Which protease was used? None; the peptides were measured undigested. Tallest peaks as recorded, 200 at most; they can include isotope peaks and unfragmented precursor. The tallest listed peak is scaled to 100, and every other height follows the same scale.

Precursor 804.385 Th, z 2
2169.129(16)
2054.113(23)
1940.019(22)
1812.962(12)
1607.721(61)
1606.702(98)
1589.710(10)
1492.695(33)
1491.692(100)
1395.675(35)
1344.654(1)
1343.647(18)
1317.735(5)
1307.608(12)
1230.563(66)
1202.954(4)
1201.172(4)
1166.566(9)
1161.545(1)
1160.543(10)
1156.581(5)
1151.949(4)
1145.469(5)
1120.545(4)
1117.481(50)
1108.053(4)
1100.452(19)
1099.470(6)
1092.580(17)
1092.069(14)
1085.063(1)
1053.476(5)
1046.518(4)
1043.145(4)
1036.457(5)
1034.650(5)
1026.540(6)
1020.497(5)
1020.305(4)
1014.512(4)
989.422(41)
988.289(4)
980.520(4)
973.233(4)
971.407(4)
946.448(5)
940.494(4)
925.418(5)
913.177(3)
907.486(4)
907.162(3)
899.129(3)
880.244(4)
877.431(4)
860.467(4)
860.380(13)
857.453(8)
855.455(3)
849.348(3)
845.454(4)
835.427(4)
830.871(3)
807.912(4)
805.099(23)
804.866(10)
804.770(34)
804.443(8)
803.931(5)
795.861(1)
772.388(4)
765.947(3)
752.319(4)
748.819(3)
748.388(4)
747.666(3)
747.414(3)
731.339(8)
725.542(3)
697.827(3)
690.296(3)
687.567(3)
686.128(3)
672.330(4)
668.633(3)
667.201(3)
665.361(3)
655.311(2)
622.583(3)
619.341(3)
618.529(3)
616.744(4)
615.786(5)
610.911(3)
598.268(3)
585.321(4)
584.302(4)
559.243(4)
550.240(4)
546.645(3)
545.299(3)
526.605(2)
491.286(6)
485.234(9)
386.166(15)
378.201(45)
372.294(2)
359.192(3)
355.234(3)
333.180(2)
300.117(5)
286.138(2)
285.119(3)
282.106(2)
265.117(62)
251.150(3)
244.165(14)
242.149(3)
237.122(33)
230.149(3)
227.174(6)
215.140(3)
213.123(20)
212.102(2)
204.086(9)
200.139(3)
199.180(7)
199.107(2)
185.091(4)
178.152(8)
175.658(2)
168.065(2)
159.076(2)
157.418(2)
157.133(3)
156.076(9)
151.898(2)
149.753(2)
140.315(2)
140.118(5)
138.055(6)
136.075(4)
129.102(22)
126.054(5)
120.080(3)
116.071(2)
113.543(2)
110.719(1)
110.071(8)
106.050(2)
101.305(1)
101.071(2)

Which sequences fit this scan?
TYIIQEEM(+15.99)VVTEH
Est. probability: 99%

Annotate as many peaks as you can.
[(1230.56, "y10+"), (265.12, "b2+"), (1117.48, "y9+"), (378.20, "b3+"), (989.42, "y8+"), (237.12, "a2+"), (1100.45, "y9-NH3+"), (1343.65, "y11+"), (386.17, "y3+"), (860.38, "y7+"), (1166.57, "y10-CH4SO+"), (485.23, "y4+"), (156.08, "y1+"), (110.07, "imm. H"), (731.34, "y6+"), (491.29, "b4+"), (1099.47, "y9-H2O+"), (925.42, "y8-CH4SO+"), (1053.48, "y9-CH4SO+"), (615.79, "y10++"), (772.39, "prec-CH4SO++"), (877.43, "b7+"), (748.39, "b6+"), (136.08, "imm. Y"), (672.33, "y11++"), (584.30, "y5+"), (550.24, "y9-H2O++"), (971.41, "y8-H2O+"), (559.24, "y9++"), (355.23, "internal IIQ"), (619.34, "b5+"), (285.12, "y2+"), (101.07, "imm. Q"), (1344.65, "y11+ M+1")]

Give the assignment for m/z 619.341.
Identity of m/z 619.341: b5+ - the first 5 residues (TYIIQ), charge 1+.

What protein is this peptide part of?
Integral membrane protein 2C (ITM2C, A2VDN0), residues 199 to 211.

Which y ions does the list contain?
y1, y2, y3, y4, y5, y6, y7, y8, y9, y10 and y11.